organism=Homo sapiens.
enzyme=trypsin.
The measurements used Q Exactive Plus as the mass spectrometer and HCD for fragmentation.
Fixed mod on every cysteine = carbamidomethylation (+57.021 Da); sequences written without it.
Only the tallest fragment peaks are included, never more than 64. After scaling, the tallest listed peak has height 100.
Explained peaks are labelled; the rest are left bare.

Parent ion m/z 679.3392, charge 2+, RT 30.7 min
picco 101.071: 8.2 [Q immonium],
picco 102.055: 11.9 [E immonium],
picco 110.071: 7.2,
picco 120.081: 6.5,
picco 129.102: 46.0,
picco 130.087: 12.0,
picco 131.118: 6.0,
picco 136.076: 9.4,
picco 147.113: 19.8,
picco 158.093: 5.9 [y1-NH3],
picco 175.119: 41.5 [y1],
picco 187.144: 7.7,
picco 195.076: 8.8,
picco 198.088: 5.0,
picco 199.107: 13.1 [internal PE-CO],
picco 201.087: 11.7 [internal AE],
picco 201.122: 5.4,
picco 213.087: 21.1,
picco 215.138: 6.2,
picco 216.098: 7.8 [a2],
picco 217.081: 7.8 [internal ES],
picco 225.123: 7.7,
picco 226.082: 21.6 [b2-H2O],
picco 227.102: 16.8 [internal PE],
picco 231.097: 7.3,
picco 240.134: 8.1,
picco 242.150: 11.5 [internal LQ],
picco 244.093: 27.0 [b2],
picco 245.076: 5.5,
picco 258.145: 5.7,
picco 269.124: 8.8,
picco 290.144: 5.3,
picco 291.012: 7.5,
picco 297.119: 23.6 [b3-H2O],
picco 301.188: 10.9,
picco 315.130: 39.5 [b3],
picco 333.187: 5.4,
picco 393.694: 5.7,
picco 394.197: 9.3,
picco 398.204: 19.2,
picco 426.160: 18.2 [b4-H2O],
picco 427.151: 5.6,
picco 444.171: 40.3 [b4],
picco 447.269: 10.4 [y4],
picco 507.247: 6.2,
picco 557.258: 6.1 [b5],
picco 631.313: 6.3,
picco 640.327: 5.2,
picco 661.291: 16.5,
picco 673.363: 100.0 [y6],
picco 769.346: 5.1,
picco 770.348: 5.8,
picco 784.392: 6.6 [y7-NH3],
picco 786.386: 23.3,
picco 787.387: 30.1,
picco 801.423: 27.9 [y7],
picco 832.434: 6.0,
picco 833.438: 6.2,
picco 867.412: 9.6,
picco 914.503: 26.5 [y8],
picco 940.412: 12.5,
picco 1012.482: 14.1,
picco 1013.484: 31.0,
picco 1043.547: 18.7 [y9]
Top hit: [Formyl]-NTAELQPESGKR (85%)
Modifications: formylation on the N-terminus
Precursor mass error: +0.4 ppm
Intensity explained: 53%
Backbone bonds with an ion: 7 of 11
From protein: Protein phosphatase 1G (PPM1G, O15355)
Position in protein: 509-520
Taxon: Homo sapiens
Neutral mass: 1356.664 Da
Stretches of unproven order: N1-T2, P7-E8, S9-K11